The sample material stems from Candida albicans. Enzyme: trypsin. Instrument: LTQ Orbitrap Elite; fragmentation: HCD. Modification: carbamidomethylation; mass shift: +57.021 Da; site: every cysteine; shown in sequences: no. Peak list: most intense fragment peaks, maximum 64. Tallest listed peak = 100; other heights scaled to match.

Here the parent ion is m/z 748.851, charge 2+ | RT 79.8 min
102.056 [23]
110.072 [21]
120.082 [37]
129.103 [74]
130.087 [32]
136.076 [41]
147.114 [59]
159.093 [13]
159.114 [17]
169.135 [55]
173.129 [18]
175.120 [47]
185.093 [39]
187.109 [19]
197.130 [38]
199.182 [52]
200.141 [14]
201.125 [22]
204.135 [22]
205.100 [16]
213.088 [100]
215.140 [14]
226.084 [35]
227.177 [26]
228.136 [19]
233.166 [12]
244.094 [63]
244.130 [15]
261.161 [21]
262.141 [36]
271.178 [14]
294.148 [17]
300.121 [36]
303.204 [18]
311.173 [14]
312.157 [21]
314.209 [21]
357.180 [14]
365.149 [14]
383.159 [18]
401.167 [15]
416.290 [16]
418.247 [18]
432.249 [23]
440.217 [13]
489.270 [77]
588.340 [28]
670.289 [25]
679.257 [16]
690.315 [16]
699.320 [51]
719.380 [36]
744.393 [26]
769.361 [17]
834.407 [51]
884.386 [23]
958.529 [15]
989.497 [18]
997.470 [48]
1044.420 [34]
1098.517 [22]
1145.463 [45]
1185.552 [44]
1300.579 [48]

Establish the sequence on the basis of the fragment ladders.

Precursor neutral mass is 1495.687 Da (m/z 748.851, charge state 2+).

The y-ion series, read from the C-terminus, with a start of 19.018 (water plus a proton):
y1 147.114: +128.096 = K
y2 262.141: +115.027 = D
y4 432.249: +170.108 = possibly A + V, or G + L/I (order not shown)
y5 489.270: +57.021 = G
y6 588.340: +99.070 = V
y7 719.380: +131.040 = M
y8 834.407: +115.027 = D
y9 997.470: +163.063 = Y
y10 1098.517: +101.047 = T
y11 1185.552: +87.035 = S
y12 1300.579: +115.027 = D
MH+ minus the last y ion: 196.12 = possibly P + V (order not shown)

Here is the b series, read from the N-terminus and starting from a proton (1.007):
b2 197.130: +196.123 = possibly P + V (order not shown)
b3 312.157: +115.027 = D

Partial sequence: <196.123>DSTYDMVG<170.108>DK.

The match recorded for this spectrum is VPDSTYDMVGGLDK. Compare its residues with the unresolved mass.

VP accounts for the 196.123 gap (calc. 196.121).
GL accounts for the 170.108 gap (calc. 170.106).
Peptide mass: 1495.686 Da (calculated).

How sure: confident, 99%
Peak identities: y1-H2O = 129.103; y1-NH3 = 130.087; immonium Y = 136.076; y1 = 147.114; a2 = 169.135; b2 = 197.130; internal GGL = 228.136; y2-H2O = 244.130; y2 = 262.141; b3-H2O = 294.148; internal PDS = 300.121; b3 = 312.157; internal PDST = 401.167; y4 = 432.249; y5 = 489.270; y6 = 588.340; internal PDSTYD = 679.257; y13-H2O(2+) = 690.315; y13(2+) = 699.320; y7 = 719.380; y8 = 834.407; y9 = 997.470; y10 = 1098.517; y11 = 1185.552; y12 = 1300.579